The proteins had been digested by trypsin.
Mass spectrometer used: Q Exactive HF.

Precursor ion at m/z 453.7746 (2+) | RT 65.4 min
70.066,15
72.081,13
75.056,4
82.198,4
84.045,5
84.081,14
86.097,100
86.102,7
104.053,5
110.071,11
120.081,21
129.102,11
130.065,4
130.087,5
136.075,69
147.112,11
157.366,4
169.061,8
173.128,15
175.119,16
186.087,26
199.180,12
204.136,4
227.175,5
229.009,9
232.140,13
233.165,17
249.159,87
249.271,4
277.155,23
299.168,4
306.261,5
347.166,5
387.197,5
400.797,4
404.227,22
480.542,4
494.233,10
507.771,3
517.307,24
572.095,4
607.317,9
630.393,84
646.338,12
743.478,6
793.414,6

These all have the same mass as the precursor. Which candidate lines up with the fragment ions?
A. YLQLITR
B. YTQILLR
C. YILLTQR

Best fit: C

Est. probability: 99%
Peak identities:
imm. Q-NH3	84.045
imm. L/I	86.097
imm. Y	136.075
y1	175.119
IL-CO internal	199.180
IL internal	227.175
a2	249.159
b2	277.155
y3-NH3	387.197
y3	404.227
y4	517.307
y5	630.393
y6	743.478